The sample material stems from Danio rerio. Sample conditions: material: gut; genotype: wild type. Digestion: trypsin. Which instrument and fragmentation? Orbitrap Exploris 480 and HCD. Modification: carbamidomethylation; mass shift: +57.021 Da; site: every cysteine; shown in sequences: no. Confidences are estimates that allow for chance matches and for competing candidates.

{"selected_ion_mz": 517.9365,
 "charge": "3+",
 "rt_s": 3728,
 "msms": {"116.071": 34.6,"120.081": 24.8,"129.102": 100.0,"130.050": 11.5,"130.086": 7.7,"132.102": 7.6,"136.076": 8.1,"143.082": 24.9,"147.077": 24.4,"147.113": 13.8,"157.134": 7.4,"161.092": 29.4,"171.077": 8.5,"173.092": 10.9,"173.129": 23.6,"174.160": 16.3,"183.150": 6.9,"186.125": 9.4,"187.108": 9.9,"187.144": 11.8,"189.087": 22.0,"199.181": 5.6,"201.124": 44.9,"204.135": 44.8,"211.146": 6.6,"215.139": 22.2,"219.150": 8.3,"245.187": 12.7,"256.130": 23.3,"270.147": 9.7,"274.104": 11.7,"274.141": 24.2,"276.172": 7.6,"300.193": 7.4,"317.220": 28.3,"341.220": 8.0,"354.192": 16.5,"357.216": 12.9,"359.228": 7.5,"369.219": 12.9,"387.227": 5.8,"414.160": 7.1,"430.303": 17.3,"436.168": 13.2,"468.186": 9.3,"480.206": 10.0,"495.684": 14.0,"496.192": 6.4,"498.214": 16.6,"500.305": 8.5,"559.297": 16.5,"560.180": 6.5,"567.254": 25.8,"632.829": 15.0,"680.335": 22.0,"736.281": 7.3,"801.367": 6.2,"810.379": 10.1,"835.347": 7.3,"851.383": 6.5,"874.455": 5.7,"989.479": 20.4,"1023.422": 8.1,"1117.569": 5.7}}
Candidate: STVFKDDDDVIIGK
Reliability: near certain, 99%
Other contenders: nothing close
Mods: none
Molecular formula: C68H110N16O25
Error: +3.1 ppm
Explained intensity: 40%
Bond coverage: 10 of 13
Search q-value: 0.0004
Measured neutral mass: 1550.788 Da
Fragment ions: [(120.081, "Imm-F"), (129.102, "y1-H2O"), (130.086, "y1-NH3"), (147.113, "y1"), (161.092, "a2"), (171.077, "b2-H2O"), (186.125, "y2-H2O"), (187.108, "y2-NH3"), (189.087, "b2"), (204.135, "y2"), (270.147, "b3-H2O"), (300.193, "y3-NH3"), (317.220, "y3"), (430.303, "y4"), (559.297, "y10++"), (632.829, "y11++"), (874.455, "y8"), (989.479, "y9"), (1023.422, "b9"), (1117.569, "y10")]